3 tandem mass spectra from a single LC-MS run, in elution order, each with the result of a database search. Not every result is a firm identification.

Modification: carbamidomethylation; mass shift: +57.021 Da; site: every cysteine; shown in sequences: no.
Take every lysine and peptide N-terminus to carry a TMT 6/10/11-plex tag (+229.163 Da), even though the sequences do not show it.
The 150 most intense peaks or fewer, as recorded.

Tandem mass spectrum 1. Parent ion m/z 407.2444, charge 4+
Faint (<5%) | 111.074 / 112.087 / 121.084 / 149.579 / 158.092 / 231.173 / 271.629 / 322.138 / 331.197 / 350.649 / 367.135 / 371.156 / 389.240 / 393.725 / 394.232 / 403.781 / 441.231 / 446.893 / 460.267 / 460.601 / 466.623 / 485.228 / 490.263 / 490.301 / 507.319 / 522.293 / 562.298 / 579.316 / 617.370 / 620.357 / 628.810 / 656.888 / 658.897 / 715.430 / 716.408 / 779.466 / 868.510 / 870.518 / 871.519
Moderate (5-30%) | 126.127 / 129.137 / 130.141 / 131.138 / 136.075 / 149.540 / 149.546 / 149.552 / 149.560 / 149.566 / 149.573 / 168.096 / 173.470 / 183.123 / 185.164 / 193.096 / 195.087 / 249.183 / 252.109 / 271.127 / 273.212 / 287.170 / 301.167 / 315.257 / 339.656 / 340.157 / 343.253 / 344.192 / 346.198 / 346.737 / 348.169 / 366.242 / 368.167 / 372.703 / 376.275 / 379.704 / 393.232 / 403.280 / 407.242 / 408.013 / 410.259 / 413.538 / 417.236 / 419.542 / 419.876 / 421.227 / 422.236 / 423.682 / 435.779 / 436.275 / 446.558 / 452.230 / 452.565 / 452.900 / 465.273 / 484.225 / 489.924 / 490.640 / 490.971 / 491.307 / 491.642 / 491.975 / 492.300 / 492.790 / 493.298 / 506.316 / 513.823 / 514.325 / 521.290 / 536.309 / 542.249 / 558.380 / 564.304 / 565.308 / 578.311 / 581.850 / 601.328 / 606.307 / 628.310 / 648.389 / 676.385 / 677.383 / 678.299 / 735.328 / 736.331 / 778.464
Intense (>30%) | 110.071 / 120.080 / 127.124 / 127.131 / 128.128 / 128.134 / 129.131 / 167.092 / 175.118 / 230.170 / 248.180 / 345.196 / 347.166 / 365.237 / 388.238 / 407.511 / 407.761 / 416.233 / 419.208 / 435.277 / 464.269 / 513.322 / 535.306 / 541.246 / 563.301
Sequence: unknown

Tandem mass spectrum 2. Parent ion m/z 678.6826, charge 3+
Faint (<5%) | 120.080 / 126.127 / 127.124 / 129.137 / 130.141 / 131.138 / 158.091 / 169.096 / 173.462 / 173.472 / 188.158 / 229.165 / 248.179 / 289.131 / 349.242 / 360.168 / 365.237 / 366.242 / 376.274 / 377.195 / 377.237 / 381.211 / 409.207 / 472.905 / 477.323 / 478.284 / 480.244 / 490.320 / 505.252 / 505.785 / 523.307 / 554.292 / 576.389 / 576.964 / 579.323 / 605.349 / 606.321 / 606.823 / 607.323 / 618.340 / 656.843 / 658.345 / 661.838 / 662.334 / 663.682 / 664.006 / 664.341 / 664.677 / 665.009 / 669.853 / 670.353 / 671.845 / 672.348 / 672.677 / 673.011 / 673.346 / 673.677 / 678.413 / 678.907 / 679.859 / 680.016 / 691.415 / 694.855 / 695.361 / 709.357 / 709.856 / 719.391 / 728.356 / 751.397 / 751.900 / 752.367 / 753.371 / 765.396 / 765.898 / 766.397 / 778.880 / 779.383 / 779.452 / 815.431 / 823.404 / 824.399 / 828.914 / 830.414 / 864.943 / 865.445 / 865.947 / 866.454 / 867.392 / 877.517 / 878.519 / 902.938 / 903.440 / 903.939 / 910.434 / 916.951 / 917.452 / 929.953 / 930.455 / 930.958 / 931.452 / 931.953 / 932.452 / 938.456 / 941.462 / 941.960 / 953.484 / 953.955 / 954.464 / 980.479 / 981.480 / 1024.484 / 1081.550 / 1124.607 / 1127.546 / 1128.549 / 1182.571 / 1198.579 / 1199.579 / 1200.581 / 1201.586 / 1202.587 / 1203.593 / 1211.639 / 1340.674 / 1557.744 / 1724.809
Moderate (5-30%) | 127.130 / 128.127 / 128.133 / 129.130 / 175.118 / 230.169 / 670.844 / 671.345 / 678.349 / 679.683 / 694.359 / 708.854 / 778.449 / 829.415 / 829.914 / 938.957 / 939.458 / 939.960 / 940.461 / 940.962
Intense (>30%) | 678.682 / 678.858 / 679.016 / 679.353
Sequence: no confident match
Part of the spectrum fits: FIDNFSAGTR (2+), giving 175.12 -> y1+, 490.32 -> b2+, 605.35 -> b3+, 719.39 -> b4+, 752.37 -> y7+, 867.39 -> y8+, 980.48 -> y9+, 1081.55 -> b8+

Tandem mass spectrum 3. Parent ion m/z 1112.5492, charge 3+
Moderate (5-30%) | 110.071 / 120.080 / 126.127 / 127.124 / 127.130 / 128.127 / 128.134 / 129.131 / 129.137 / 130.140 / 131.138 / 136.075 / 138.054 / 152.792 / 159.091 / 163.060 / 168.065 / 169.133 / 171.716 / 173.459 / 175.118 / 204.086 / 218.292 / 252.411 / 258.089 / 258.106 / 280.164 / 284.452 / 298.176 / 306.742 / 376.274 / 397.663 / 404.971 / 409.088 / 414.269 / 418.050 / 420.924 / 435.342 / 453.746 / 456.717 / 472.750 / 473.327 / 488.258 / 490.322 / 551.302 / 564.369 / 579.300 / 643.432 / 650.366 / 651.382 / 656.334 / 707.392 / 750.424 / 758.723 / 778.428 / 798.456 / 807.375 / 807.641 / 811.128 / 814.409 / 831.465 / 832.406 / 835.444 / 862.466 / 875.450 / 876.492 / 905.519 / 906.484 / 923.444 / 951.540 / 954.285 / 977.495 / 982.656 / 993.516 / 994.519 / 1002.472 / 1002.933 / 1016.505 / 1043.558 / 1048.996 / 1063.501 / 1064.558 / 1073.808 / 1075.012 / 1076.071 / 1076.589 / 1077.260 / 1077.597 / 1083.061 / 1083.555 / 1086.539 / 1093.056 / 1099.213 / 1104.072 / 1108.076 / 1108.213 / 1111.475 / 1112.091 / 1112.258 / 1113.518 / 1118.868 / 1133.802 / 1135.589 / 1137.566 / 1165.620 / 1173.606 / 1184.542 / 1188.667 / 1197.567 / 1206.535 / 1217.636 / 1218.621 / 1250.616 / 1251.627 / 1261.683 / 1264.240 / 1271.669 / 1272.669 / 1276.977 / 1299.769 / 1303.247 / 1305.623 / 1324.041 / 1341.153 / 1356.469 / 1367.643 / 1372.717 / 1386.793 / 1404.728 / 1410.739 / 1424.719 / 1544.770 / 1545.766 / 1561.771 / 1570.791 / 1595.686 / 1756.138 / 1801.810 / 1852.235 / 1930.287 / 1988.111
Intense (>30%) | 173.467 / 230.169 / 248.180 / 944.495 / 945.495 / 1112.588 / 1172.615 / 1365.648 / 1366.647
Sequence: YSAVGAGASAADDP[Oxidation]VTIGDTVEVPGNMLGTVR (90%)
Peak annotations: 126.13 -> tag reporter, 127.12 -> tag reporter, 127.13 -> tag reporter, 128.13 -> tag reporter, 128.13 -> tag reporter, 129.13 -> tag reporter, 129.14 -> tag reporter, 130.14 -> tag reporter, 131.14 -> tag reporter, 136.08 -> imm(Y), 175.12 -> y1+, 230.17 -> whole tag, 258.11 -> int. AAD, 472.75 -> y9++, 551.30 -> b3+, 650.37 -> b4+, 707.39 -> b5+, 778.43 -> b6+, 835.44 -> b7+, 906.48 -> b8+, 944.50 -> y9+, 945.50 -> y9+ iso1, 977.50 -> y19-NH3++, 993.52 -> b9+, 994.52 -> b9+ iso1, 1043.56 -> y10+, 1064.56 -> b10+, 1135.59 -> b11+, 1172.62 -> y11+, 1250.62 -> b12+, 1251.63 -> b12+ iso1, 1271.67 -> y12+, 1272.67 -> y12+ iso1, 1365.65 -> b13+, 1366.65 -> b13+ iso1, 1367.64 -> b13+ iso2, 1372.72 -> y13+, 1544.77 -> y15+, 1545.77 -> y15+ iso1

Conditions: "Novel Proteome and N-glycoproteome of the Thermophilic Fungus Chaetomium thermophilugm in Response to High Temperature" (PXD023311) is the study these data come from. The sample comes from Thermochaetoides thermophila. Proteolytic enzyme: trypsin. The instrument in this experiment was Q Exactive Plus; ions were fragmented by HCD.